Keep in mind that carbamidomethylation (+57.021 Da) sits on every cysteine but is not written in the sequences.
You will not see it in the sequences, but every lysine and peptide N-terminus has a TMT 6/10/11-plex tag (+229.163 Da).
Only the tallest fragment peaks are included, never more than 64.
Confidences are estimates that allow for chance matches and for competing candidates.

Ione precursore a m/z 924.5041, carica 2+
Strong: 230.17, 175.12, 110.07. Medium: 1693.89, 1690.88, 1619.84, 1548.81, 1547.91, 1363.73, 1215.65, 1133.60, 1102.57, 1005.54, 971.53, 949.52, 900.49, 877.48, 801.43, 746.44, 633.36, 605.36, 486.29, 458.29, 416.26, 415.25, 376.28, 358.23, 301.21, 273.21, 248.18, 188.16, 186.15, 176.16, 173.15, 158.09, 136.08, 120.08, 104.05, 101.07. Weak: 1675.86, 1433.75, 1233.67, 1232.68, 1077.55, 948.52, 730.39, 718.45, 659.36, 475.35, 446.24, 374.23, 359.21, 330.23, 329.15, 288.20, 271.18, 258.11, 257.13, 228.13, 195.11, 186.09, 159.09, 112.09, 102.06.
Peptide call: AGGAFLMAGQVAEQLR (prob. 99%)
Modified residues: only the fixed ones | Theoretical neutral mass: 1846.9926 Da | Error: +0.5 ppm | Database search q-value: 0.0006 | From protein: Laminin subunit beta-3 (LAMB3, Q13751) | Residues: 825-840 | Protein's organism: Homo sapiens | Neutral mass: 1846.994 Da | Order taken from the database: A12-E13
Labelled peaks:
* 175.12 = y1
* 288.20 = y2
* 416.26 = y3
* 900.49 = y8
* 971.53 = y9
* 1102.57 = y10
* 1215.65 = y11
* 1433.75 = y13
* 301.21 = b1
* 358.23 = b2
* 415.25 = b3
* 486.29 = b4
* 633.36 = b5
* 746.44 = b6
* 877.48 = b7
* 948.52 = b8
* 1005.54 = b9
* 1133.60 = b10
* 1232.68 = b11
* 158.09 = y1-NH3
* 271.18 = y2-NH3
* 273.21 = a1
* 330.23 = a2
* 458.29 = a4
* 605.36 = a5
* 718.45 = a6
* 186.09 = int(GQ)
* 228.13 = int(QV)
* 257.13 = int(AGQ)
* 258.11 = int(EQ)
* 329.15 = int(AEQ)
* 101.07 = Imm-Q
* 102.06 = Imm-E
* 104.05 = Imm-M
* 112.09 = Imm-R-NH3
* 120.08 = Imm-F
* 230.17 = cleaved tag
* 1233.67 = b11 iso1

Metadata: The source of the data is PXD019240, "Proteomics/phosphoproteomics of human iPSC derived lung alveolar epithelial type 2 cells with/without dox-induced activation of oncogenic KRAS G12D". The material is from Homo sapiens. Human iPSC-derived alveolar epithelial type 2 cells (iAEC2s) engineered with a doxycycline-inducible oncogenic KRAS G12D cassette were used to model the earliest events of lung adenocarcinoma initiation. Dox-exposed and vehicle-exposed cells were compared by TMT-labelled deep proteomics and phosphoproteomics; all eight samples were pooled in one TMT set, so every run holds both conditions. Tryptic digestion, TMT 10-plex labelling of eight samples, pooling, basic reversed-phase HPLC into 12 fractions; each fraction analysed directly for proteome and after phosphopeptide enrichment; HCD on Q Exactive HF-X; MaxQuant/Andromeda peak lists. Recorded for this sample: strain: iPSC line with NKX2-1 GFP and SFTPC tdTomato reporters; material: iPSC-derived alveolar epithelial type 2 cells; genotype: doxycycline-inducible KRAS G12D in AAVS1; extract: whole proteome; tmt mix: doxycycline vs vehicle. The digesting enzyme was trypsin. Which instrument? Q Exactive HF-X. Note that fragments of known charge are reported as if singly charged.